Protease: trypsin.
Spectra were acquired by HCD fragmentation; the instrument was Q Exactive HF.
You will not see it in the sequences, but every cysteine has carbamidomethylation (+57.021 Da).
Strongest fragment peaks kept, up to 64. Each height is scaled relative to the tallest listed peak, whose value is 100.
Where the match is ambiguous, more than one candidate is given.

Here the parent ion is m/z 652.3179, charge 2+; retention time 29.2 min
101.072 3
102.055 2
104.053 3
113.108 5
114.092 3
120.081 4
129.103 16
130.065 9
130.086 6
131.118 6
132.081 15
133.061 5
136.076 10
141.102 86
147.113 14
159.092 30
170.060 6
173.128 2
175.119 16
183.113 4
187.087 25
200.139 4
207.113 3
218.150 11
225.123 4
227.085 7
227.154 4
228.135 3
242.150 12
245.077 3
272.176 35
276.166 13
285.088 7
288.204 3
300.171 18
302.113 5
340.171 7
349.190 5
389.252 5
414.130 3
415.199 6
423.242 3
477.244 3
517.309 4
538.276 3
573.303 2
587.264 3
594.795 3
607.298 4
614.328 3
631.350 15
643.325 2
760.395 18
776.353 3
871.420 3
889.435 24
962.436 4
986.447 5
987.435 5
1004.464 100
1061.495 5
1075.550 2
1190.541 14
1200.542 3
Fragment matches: 175.12: y1 +R, 276.17: y2 +T, 389.25: y3 +I, 517.31: y4 +Q, 631.35: y5 +N, 760.40: y6 +E, 889.44: y7 +E, 1004.46: y8 +D, 1190.54: y9 +W, 300.17: b2 +LW, 415.20: b3 +D, 614.33: y5-NH3, 871.42: y7-H2O, 986.45: y8-H2O, 987.44: y8-NH3, 587.26: y9-NH3++, 272.18: a2, 242.15: int(QI), 245.08: int(DE), 302.11: int(WD), 101.07: imm(Q), 102.06: imm(E), 159.09: imm(W)
Peptide candidates:
1. LWDEENQITR [0.99]
Modified residues: none | Precursor mass error: +0.6 ppm | Bond coverage: 9 of 9 | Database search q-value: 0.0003 | Precursor neutral mass: 1302.621 Da | Order not shown by the fragments: none